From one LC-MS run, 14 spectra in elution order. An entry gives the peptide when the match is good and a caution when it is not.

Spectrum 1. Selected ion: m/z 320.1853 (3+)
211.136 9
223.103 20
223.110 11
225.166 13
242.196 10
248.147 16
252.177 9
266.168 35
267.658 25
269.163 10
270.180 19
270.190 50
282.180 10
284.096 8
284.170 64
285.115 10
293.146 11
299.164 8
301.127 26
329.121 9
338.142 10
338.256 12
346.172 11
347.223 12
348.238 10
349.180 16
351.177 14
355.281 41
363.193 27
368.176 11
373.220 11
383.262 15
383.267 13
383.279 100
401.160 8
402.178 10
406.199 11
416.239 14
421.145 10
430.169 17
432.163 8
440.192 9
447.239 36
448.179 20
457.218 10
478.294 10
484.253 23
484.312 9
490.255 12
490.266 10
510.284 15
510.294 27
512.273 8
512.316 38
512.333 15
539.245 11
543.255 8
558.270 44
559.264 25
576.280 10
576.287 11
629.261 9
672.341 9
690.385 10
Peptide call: unassigned

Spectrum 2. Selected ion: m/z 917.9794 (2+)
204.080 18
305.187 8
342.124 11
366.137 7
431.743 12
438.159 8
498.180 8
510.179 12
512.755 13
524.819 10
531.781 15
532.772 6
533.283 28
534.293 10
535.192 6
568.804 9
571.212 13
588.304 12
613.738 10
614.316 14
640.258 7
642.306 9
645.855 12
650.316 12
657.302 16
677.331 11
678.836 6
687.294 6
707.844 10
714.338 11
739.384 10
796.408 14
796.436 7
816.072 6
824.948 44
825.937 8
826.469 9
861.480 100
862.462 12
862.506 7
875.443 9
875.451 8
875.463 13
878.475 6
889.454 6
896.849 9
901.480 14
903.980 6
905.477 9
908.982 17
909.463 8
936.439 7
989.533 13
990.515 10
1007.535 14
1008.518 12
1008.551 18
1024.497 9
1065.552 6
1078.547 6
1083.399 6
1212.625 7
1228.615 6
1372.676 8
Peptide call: none found

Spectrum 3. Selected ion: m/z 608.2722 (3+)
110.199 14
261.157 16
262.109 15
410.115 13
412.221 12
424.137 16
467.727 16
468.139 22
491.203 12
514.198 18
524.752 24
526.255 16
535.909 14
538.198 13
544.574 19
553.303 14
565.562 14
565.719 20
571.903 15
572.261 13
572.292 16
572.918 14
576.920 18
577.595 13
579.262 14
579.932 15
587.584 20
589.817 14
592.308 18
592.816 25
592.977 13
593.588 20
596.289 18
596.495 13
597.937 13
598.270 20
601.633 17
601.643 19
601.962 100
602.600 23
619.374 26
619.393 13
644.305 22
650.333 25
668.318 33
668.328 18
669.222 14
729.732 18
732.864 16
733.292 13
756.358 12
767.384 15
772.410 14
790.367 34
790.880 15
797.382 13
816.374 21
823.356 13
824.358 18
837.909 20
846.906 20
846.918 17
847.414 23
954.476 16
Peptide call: no peptide assigned

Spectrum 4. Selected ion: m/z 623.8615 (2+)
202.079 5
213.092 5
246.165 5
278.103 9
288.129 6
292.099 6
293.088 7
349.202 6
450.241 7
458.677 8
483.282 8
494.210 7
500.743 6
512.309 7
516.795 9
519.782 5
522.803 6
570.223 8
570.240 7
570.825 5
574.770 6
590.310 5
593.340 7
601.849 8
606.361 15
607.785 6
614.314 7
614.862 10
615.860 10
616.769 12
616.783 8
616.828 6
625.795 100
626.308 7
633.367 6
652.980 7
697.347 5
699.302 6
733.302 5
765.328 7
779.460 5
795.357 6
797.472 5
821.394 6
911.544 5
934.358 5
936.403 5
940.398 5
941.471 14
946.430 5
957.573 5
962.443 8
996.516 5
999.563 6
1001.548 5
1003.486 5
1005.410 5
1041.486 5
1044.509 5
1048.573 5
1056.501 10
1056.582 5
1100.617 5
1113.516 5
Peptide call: not identified

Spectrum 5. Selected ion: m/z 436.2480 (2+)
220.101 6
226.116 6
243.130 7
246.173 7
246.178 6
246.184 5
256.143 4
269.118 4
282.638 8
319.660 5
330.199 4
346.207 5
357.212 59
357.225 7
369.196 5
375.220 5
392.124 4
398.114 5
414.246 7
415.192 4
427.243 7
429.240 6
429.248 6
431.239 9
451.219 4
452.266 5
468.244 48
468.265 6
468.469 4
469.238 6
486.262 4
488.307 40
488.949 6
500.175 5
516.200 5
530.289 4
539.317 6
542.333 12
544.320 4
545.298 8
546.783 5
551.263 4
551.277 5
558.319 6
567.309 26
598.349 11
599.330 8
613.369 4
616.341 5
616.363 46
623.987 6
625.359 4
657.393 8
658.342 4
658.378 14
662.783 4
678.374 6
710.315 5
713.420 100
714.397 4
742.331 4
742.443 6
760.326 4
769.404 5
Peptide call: GTPQIEVK
Estimated probability: 80%
Not ruled out: none
Ions assigned:
* 713.420 = y6
* 357.212 = y6++
* 468.244 = internal PQIE
* 616.363 = y5
* 488.307 = y4
* 567.309 = internal PQIEV
* 598.349 = y5-H2O
* 599.330 = y5-NH3
* 427.243 = prec-H2O++
* 226.116 = internal PQ
* 246.184 = y2
* 375.220 = y3

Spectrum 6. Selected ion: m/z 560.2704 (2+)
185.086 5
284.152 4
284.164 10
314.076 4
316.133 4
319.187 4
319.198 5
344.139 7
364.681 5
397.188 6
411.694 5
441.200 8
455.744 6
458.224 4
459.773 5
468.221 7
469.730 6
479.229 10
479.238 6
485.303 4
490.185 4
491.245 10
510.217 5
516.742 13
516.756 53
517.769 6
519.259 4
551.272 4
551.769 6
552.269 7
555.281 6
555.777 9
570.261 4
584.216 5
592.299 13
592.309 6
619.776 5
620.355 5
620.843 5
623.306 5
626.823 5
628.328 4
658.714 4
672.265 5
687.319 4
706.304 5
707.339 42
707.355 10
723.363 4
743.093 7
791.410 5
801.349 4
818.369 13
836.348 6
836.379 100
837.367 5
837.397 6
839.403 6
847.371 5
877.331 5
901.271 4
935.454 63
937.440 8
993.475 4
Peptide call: not identified

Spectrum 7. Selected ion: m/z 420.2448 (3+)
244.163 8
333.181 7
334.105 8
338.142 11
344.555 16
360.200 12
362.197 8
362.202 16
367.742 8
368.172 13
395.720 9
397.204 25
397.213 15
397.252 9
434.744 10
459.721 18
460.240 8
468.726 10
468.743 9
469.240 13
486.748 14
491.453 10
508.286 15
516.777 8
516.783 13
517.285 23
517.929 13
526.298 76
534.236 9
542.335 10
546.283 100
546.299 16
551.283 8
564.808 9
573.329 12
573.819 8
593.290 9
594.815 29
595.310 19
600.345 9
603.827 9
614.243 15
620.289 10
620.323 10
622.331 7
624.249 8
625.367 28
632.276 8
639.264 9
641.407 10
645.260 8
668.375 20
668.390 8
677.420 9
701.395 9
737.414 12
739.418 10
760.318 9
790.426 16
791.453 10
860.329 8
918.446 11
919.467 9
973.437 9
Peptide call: ILLEAHNAHLK
Estimated probability: 90%
Not ruled out: none
Modifications: none
Monoisotopic mass: 1257.7194 Da
Bond coverage: 7 of 10
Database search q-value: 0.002
Protein match: Bifunctional protein GlmU (NEF87_003478, A0ABY6HV18)
Order not fixed by the main ion series: H6-N7, H9-K11
Ions assigned:
* 790.426 = y7
* 516.783 = y9++
* 360.200 = y6++
* 573.329 = y10++
* 791.453 = b7
* 919.467 = y8
* 564.808 = y10-NH3++
* 395.720 = y7++
* 397.252 = y3
* 460.240 = y8++

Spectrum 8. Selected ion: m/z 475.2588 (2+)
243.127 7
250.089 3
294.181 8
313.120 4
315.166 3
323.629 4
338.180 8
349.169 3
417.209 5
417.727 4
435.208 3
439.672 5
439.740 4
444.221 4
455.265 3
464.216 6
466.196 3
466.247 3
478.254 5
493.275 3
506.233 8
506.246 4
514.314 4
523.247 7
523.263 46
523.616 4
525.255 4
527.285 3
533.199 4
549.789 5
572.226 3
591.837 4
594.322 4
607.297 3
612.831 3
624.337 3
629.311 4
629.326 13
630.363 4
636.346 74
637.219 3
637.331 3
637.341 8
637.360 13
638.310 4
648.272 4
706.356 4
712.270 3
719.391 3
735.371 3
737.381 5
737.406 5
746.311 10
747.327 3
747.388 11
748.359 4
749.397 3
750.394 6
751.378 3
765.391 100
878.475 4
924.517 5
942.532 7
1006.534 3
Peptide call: ALEIGQYR
Estimated probability: 98%
Not ruled out: none
Modifications: none
Monoisotopic mass: 948.5029 Da
Bond coverage: 6 of 7
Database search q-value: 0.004
Protein match: Carboxypeptidase regulatory-like domain-containing protein (NEF87_001536, A0ABY6HP01)
Order not fixed by the main ion series: Y7-R8
Ions assigned:
* 765.391 = y6
* 636.346 = y5
* 523.263 = y4
* 747.388 = y6-H2O
* 506.233 = y4-NH3
* 338.180 = y2
* 748.359 = y6-NH3
* 594.322 = b6-H2O
* 439.740 = y7++
* 878.475 = y7
* 466.247 = y3

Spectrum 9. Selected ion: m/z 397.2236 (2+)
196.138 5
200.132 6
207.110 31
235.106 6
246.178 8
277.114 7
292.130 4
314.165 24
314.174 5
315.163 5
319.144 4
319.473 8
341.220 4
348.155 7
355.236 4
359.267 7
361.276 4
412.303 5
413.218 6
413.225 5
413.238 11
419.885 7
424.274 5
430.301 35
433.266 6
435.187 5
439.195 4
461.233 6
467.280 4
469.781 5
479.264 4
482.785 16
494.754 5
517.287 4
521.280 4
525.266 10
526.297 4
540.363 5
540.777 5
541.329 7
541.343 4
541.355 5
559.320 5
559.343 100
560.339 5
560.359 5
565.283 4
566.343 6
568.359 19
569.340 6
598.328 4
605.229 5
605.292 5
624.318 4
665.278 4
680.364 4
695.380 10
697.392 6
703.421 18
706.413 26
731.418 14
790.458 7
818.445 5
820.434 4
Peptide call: SFEALVK
Estimated probability: 80%
Not ruled out: none
Ions assigned:
* 559.343 = y5
* 430.301 = y4
* 207.110 = a2
* 706.413 = y6
* 413.238 = internal EALV
* 246.178 = y2
* 541.329 = y5-H2O
* 359.267 = y3
* 348.155 = internal FEA
* 235.106 = b2
* 435.187 = b4

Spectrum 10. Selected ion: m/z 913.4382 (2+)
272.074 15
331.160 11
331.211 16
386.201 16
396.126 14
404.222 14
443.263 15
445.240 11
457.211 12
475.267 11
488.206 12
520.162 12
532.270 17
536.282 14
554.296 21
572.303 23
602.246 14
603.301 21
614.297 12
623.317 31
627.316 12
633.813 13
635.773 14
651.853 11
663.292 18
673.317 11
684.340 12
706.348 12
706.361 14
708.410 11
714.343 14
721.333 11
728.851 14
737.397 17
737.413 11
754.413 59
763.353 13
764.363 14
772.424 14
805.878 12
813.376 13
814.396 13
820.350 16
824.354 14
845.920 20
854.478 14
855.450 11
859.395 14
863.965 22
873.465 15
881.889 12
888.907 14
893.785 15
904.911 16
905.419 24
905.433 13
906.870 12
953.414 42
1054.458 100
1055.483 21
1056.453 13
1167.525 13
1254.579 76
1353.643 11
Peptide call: none found

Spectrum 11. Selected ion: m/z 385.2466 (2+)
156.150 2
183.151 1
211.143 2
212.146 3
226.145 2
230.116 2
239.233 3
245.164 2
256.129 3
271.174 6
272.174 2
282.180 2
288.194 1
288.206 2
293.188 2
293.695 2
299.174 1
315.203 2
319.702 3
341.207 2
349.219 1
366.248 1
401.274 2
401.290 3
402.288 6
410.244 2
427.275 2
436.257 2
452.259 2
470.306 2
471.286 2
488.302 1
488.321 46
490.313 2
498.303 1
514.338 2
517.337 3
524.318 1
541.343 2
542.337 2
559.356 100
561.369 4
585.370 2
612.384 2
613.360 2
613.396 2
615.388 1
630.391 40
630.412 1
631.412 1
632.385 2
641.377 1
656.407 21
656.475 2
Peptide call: not identified

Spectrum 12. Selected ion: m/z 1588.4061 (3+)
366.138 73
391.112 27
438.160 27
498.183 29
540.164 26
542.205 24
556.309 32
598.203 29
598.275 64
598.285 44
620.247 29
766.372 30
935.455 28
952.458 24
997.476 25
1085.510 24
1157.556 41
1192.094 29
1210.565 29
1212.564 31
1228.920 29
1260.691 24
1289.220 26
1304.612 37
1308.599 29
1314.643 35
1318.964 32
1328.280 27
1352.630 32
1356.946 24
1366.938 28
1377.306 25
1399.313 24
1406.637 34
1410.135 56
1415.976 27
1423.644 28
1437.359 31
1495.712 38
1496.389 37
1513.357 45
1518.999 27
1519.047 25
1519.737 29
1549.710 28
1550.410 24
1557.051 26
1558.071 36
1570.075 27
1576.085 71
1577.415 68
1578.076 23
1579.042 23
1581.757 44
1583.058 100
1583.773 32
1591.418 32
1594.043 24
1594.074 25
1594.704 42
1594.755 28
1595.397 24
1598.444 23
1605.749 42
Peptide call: unknown

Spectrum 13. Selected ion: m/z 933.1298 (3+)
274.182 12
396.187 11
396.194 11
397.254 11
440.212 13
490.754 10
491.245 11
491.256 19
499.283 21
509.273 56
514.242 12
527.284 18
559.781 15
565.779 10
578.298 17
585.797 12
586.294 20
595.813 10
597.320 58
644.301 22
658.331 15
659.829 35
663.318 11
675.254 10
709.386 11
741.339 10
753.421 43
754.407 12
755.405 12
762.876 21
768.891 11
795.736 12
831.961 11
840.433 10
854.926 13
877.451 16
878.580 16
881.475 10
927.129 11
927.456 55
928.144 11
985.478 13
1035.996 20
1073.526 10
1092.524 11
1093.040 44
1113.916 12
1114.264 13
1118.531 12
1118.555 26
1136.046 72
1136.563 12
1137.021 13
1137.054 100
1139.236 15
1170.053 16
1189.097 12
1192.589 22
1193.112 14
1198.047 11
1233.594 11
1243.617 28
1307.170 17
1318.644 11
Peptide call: no peptide assigned

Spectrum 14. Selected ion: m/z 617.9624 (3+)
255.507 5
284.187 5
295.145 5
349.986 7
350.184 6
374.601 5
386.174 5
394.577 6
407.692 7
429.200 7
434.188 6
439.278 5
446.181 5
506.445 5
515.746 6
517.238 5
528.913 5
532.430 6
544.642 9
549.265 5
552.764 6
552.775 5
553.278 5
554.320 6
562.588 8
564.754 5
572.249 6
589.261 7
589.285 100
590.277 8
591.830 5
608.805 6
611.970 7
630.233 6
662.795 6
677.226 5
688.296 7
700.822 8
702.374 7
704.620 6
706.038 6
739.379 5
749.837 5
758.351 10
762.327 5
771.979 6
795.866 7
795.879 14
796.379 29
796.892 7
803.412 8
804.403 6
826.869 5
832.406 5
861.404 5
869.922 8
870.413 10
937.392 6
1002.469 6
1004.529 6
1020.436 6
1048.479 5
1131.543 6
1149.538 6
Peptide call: unassigned

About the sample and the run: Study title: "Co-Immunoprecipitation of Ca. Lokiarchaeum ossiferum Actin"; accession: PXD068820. Species: Candidatus Lokiarchaeum ossiferum. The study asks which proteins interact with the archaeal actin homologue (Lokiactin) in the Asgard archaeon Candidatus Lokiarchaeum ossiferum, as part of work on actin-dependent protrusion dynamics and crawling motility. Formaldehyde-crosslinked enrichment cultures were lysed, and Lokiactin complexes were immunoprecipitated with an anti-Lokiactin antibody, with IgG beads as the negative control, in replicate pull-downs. Sample details: material: formaldehyde-crosslinked cell lysate; treatment: IgG beads (control); extract: immunoprecipitation, on-bead digest. Peptides were generated by digestion with trypsin. The instrument was timsTOF HT.